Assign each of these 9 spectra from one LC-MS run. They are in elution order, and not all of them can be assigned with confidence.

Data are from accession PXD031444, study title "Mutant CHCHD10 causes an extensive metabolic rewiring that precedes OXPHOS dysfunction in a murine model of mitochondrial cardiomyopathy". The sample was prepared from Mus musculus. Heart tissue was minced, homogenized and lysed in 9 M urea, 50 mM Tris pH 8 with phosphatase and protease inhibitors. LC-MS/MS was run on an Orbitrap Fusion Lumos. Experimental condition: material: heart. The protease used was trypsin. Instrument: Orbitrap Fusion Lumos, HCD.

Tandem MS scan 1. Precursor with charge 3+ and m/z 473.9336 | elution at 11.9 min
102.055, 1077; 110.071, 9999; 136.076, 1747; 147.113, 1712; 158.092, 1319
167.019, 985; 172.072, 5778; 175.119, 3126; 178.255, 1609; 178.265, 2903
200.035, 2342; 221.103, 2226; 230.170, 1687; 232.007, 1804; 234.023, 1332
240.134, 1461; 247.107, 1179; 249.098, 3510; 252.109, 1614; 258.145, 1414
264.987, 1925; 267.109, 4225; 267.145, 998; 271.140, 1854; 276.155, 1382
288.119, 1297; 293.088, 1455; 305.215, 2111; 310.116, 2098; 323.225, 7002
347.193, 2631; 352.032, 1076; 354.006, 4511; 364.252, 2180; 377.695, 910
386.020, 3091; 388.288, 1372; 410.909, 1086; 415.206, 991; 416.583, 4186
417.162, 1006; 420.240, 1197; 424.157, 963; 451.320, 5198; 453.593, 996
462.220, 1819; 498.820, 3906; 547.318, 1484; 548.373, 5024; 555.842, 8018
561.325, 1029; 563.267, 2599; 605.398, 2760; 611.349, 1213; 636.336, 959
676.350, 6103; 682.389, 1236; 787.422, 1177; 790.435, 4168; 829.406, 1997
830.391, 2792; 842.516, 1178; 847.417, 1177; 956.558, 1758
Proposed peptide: none found

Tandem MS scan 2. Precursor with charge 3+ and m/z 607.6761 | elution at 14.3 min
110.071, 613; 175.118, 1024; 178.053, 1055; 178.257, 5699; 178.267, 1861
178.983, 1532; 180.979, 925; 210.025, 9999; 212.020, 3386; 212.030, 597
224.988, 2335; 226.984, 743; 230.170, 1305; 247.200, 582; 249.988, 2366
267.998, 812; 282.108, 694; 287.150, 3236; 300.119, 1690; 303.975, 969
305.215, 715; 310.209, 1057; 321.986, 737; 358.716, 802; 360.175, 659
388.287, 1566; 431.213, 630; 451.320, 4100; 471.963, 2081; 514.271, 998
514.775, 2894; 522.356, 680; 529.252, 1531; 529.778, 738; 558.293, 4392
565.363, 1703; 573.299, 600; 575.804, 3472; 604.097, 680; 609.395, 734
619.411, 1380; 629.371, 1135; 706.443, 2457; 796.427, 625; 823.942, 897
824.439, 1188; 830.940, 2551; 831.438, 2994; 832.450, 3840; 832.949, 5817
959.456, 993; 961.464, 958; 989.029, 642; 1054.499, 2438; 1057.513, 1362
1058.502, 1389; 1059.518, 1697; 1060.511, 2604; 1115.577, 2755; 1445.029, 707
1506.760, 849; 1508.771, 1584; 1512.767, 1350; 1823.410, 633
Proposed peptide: (tmtpro)-GRQPGAEDSPAK(tmtpro) [leaning, 70%]
Matched peaks:
110.071, 613 unknown; 175.118, 1024 unknown; 178.053, 1055 unknown; 178.257, 5699 unknown; 178.267, 1861 unknown
178.983, 1532 unknown; 180.979, 925 unknown; 210.025, 9999 unknown; 212.020, 3386 unknown; 212.030, 597 unknown
224.988, 2335 unknown; 226.984, 743 unknown; 230.170, 1305 unknown; 247.200, 582 unknown; 249.988, 2366 unknown
267.998, 812 unknown; 282.108, 694 unknown; 287.150, 3236 unknown; 300.119, 1690 unknown; 303.975, 969 unknown
305.215, 715 cleaved tag; 310.209, 1057 y3++; 321.986, 737 unknown; 358.716, 802 unknown; 360.175, 659 unknown
388.287, 1566 unknown; 431.213, 630 unknown; 451.320, 4100 y1; 471.963, 2081 unknown; 514.271, 998 unknown
514.775, 2894 unknown; 522.356, 680 y2; 529.252, 1531 unknown; 529.778, 738 unknown; 558.293, 4392 b8++
565.363, 1703 unknown; 573.299, 600 unknown; 575.804, 3472 unknown; 604.097, 680 unknown; 609.395, 734 unknown
619.411, 1380 y3; 629.371, 1135 b3-NH3; 706.443, 2457 y4; 796.427, 625 unknown; 823.942, 897 unknown
824.439, 1188 unknown; 830.940, 2551 unknown; 831.438, 2994 unknown; 832.450, 3840 unknown; 832.949, 5817 unknown
959.456, 993 unknown; 961.464, 958 unknown; 989.029, 642 unknown; 1054.499, 2438 unknown; 1057.513, 1362 unknown
1058.502, 1389 unknown; 1059.518, 1697 unknown; 1060.511, 2604 unknown; 1115.577, 2755 b8; 1445.029, 707 unknown
1506.760, 849 unknown; 1508.771, 1584 unknown; 1512.767, 1350 unknown; 1823.410, 633 unknown

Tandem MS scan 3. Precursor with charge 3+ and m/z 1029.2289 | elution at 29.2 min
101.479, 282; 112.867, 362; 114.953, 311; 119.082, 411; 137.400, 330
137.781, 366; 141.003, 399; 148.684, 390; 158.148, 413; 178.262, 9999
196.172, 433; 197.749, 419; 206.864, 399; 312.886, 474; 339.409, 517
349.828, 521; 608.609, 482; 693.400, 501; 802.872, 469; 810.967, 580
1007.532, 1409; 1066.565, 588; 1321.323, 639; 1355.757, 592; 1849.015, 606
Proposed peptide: no reliable match

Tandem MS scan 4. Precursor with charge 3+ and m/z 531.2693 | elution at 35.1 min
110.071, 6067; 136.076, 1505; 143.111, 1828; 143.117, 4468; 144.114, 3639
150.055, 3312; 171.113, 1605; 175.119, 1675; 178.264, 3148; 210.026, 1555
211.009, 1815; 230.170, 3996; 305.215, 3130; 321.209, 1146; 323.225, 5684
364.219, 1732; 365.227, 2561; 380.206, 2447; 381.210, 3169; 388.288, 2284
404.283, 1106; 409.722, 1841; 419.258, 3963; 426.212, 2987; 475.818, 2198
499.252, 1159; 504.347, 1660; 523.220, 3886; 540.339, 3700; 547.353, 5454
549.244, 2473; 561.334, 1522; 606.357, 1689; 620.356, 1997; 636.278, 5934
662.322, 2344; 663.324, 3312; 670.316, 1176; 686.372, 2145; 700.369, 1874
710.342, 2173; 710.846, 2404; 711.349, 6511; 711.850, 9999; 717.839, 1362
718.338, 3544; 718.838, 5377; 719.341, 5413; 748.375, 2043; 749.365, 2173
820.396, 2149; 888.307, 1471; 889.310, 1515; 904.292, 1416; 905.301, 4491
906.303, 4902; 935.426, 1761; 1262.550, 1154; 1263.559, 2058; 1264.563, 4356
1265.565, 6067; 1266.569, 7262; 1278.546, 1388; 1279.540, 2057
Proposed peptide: unknown

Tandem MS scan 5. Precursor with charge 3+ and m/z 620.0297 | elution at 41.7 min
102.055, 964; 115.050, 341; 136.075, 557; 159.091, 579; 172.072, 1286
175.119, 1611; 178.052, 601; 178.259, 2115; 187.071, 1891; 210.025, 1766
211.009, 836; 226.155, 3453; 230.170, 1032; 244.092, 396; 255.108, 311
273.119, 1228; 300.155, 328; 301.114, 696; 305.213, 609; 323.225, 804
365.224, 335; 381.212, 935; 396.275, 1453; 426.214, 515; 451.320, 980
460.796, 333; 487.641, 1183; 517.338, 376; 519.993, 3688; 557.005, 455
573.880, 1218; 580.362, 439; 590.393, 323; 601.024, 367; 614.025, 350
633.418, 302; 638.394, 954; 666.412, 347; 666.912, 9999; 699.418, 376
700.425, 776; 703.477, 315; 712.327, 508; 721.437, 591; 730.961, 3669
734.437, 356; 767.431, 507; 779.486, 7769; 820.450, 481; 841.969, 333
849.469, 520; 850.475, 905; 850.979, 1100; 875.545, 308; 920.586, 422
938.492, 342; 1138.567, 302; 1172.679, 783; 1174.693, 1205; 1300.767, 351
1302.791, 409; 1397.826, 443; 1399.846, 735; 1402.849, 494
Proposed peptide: (tmtpro)-AGFGTEAEK(tmtpro)LAR [doubtful, 25%]
Matched peaks:
102.055, 964 E immonium; 115.050, 341 unknown; 136.075, 557 unknown; 159.091, 579 unknown; 172.072, 1286 unknown
175.119, 1611 y1; 178.052, 601 unknown; 178.259, 2115 unknown; 187.071, 1891 unknown; 210.025, 1766 unknown
211.009, 836 unknown; 226.155, 3453 unknown; 230.170, 1032 unknown; 244.092, 396 unknown; 255.108, 311 unknown
273.119, 1228 unknown; 300.155, 328 unknown; 301.114, 696 unknown; 305.213, 609 cleaved tag; 323.225, 804 unknown
365.224, 335 unknown; 381.212, 935 unknown; 396.275, 1453 y4++; 426.214, 515 unknown; 451.320, 980 unknown
460.796, 333 y5++; 487.641, 1183 unknown; 517.338, 376 unknown; 519.993, 3688 unknown; 557.005, 455 unknown
573.880, 1218 unknown; 580.362, 439 unknown; 590.393, 323 unknown; 601.024, 367 unknown; 614.025, 350 p-H2O+++
633.418, 302 unknown; 638.394, 954 unknown; 666.412, 347 unknown; 666.912, 9999 unknown; 699.418, 376 unknown
700.425, 776 unknown; 703.477, 315 unknown; 712.327, 508 unknown; 721.437, 591 unknown; 730.961, 3669 unknown
734.437, 356 unknown; 767.431, 507 unknown; 779.486, 7769 unknown; 820.450, 481 unknown; 841.969, 333 unknown
849.469, 520 unknown; 850.475, 905 unknown; 850.979, 1100 unknown; 875.545, 308 unknown; 920.586, 422 y5
938.492, 342 b7; 1138.567, 302 unknown; 1172.679, 783 unknown; 1174.693, 1205 unknown; 1300.767, 351 unknown
1302.791, 409 unknown; 1397.826, 443 unknown; 1399.846, 735 unknown; 1402.849, 494 unknown

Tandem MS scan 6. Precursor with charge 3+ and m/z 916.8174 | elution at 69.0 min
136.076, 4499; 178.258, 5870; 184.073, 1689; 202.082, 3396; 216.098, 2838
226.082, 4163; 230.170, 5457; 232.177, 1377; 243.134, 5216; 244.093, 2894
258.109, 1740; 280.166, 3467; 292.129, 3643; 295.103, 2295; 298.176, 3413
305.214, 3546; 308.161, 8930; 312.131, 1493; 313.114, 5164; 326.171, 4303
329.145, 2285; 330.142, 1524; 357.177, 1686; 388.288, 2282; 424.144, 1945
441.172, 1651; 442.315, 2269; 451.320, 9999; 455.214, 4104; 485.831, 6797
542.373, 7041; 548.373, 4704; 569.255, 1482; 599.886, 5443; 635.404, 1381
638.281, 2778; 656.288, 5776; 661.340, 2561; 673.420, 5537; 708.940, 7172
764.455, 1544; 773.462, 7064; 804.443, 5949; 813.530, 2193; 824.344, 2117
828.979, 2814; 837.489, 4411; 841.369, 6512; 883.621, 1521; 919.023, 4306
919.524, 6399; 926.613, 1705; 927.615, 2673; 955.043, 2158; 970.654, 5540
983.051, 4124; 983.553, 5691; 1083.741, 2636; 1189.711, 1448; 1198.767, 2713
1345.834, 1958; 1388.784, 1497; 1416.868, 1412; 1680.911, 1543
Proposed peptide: (ac)-M(ox)ALHNPQGDWNDIDSIK(tmtpro)K(tmtpro) [tentative, 40%]
Matched peaks:
136.076, 4499 unknown; 178.258, 5870 unknown; 184.073, 1689 unknown; 202.082, 3396 unknown; 216.098, 2838 unknown
226.082, 4163 unknown; 230.170, 5457 unknown; 232.177, 1377 unknown; 243.134, 5216 unknown; 244.093, 2894 unknown
258.109, 1740 unknown; 280.166, 3467 unknown; 292.129, 3643 unknown; 295.103, 2295 unknown; 298.176, 3413 unknown
305.214, 3546 cleaved tag; 308.161, 8930 unknown; 312.131, 1493 unknown; 313.114, 5164 unknown; 326.171, 4303 unknown
329.145, 2285 unknown; 330.142, 1524 unknown; 357.177, 1686 unknown; 388.288, 2282 unknown; 424.144, 1945 unknown
441.172, 1651 unknown; 442.315, 2269 y2++; 451.320, 9999 y1; 455.214, 4104 unknown; 485.831, 6797 unknown
542.373, 7041 y4++; 548.373, 4704 unknown; 569.255, 1482 unknown; 599.886, 5443 y5++; 635.404, 1381 unknown
638.281, 2778 unknown; 656.288, 5776 unknown; 661.340, 2561 unknown; 673.420, 5537 unknown; 708.940, 7172 unknown
764.455, 1544 unknown; 773.462, 7064 unknown; 804.443, 5949 unknown; 813.530, 2193 unknown; 824.344, 2117 b14-H2O++
828.979, 2814 unknown; 837.489, 4411 unknown; 841.369, 6512 unknown; 883.621, 1521 y2; 919.023, 4306 unknown
919.524, 6399 unknown; 926.613, 1705 unknown; 927.615, 2673 unknown; 955.043, 2158 unknown; 970.654, 5540 unknown
983.051, 4124 unknown; 983.553, 5691 unknown; 1083.741, 2636 y4; 1189.711, 1448 unknown; 1198.767, 2713 y5
1345.834, 1958 unknown; 1388.784, 1497 unknown; 1416.868, 1412 unknown; 1680.911, 1543 unknown

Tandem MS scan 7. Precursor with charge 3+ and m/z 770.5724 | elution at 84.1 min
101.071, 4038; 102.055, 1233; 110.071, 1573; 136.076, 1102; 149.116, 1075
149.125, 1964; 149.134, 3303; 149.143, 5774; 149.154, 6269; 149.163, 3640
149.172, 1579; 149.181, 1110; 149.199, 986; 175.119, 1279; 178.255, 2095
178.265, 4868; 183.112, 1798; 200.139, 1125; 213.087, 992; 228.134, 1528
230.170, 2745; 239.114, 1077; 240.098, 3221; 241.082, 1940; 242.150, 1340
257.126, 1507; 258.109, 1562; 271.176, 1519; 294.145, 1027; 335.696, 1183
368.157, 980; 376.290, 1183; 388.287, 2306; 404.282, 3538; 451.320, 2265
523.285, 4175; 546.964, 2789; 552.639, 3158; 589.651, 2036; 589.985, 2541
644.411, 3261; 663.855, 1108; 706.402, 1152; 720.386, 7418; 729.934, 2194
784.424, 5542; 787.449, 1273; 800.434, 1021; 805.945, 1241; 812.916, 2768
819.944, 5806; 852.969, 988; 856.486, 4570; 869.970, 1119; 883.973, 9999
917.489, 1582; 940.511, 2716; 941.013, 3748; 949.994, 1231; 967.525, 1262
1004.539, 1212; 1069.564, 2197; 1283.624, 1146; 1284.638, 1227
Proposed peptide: unassigned

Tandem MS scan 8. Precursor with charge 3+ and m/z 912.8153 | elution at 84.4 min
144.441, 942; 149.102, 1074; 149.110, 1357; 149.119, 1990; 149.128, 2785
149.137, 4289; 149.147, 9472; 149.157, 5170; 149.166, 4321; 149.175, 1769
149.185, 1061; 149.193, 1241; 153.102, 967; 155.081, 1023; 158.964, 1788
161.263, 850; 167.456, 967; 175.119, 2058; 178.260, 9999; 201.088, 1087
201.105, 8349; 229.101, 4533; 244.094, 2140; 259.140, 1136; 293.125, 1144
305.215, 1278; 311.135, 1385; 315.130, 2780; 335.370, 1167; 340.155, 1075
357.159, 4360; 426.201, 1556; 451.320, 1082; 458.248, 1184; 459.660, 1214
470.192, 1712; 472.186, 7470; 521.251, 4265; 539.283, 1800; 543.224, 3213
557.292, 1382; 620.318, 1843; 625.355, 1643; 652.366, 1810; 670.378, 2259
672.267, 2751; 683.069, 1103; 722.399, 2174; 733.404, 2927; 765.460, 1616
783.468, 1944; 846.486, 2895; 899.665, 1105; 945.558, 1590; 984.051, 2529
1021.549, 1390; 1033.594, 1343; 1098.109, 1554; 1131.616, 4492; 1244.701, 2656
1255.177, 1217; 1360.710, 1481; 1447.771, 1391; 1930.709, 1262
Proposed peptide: unassigned

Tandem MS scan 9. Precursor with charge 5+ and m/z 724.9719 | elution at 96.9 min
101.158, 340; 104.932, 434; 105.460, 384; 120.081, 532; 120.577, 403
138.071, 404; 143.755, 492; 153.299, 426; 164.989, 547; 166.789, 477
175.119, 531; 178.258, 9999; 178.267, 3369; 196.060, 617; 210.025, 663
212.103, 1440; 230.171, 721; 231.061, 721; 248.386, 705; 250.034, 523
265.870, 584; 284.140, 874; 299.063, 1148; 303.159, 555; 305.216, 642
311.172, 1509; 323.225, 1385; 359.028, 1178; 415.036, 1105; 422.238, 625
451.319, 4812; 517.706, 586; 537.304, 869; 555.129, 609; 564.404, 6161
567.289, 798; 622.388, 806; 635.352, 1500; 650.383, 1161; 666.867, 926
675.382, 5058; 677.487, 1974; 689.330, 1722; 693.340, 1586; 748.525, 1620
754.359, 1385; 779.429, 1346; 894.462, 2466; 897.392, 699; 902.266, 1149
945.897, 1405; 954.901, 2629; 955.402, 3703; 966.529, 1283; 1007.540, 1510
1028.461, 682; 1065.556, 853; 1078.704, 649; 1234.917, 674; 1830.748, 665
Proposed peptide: (tmtpro)-TMLEDLGM(ox)DNEGDDDPVPLPNVNAAILK(tmtpro) [fairly confident, 90%]
Modified residues: a TMTpro tag on the N-terminus, oxidation on M8 and a TMTpro tag on K28
Explained intensity: 33%
Stretches of unproven order: T1-M2, G7-L19, P20-A24
Matched peaks:
101.158, 340 unknown; 104.932, 434 unknown; 105.460, 384 unknown; 120.081, 532 unknown; 120.577, 403 unknown
138.071, 404 unknown; 143.755, 492 unknown; 153.299, 426 unknown; 164.989, 547 unknown; 166.789, 477 unknown
175.119, 531 unknown; 178.258, 9999 unknown; 178.267, 3369 unknown; 196.060, 617 unknown; 210.025, 663 unknown
212.103, 1440 unknown; 230.171, 721 unknown; 231.061, 721 unknown; 248.386, 705 unknown; 250.034, 523 unknown
265.870, 584 unknown; 284.140, 874 unknown; 299.063, 1148 unknown; 303.159, 555 unknown; 305.216, 642 cleaved tag
311.172, 1509 int PNV; 323.225, 1385 unknown; 359.028, 1178 unknown; 415.036, 1105 unknown; 422.238, 625 int PLPN
451.319, 4812 y1; 517.706, 586 unknown; 537.304, 869 b2; 555.129, 609 unknown; 564.404, 6161 y2
567.289, 798 int PNVNAA; 622.388, 806 y9++; 635.352, 1500 int PLPNVN; 650.383, 1161 b3; 666.867, 926 unknown
675.382, 5058 unknown; 677.487, 1974 y3; 689.330, 1722 unknown; 693.340, 1586 unknown; 748.525, 1620 y4
754.359, 1385 unknown; 779.429, 1346 b4; 894.462, 2466 b5; 897.392, 699 unknown; 902.266, 1149 unknown
945.897, 1405 unknown; 954.901, 2629 unknown; 955.402, 3703 unknown; 966.529, 1283 unknown; 1007.540, 1510 b6
1028.461, 682 unknown; 1065.556, 853 unknown; 1078.704, 649 unknown; 1234.917, 674 unknown; 1830.748, 665 unknown